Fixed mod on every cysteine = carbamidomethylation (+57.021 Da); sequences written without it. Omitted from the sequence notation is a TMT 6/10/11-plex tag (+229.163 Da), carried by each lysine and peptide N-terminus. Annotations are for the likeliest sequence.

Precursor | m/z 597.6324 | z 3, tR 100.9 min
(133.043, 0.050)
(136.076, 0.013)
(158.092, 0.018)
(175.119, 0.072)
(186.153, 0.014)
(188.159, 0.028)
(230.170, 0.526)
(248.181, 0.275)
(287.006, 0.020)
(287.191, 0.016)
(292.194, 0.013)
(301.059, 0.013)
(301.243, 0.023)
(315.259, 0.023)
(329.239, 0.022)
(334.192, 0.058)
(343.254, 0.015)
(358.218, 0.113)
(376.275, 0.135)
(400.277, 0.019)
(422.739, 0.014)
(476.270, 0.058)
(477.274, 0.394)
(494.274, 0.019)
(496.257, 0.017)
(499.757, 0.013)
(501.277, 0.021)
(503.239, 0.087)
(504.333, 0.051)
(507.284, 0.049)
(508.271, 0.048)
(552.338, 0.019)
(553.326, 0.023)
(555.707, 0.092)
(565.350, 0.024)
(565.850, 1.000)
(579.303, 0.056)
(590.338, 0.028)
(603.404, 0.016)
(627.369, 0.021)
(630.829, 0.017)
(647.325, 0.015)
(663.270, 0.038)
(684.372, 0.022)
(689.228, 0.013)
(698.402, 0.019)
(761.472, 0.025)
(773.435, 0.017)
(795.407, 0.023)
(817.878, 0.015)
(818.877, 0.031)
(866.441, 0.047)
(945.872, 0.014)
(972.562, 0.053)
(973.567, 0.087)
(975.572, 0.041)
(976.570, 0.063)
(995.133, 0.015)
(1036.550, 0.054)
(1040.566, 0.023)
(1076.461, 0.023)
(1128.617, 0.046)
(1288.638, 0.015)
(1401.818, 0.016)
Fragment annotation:
ion	m/z
y(1)	175.12
y(4)	503.24
y(5)	663.27
y(9)	1076.46
b(1)	343.25
b(4) 2+	358.22
b(5) 2+	422.74
b(7) 2+	508.27
b(8)	1128.62
b(9)	1288.64
y(1)-NH3	158.09
b(3)-NH3 2+	292.19
b(4)-NH3	698.40
b(7)-NH3 2+	499.76
a(1)	315.26
immonium C(cam)	133.04
whole tag	230.17
Proposed sequence: IRTDENGLCPACR
Posterior probability: 90%
Runners-up: none
PTMs: only the fixed ones; Calculated monoisotopic mass: 1789.8766 Da; Precursor error: -0.7 ppm; Share of listed intensity explained: 27%; Bonds covered: 7 of 12; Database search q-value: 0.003; Species: Homo sapiens

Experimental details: The biological source of the sample is Homo sapiens. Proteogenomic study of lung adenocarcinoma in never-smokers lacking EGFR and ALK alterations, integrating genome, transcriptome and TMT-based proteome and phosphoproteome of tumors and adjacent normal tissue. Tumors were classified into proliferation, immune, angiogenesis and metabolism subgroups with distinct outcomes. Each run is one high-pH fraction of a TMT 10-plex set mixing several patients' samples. The sample: material: lung tissue; clinical group: never-smoker lung adenocarcinoma without EGFR or ALK alteration; extract: tryptic peptides, high-pH reversed-phase fraction, global proteome; fraction: 10. Proteins were digested with trypsin. Fragmentation by HCD; spectra measured on Q Exactive.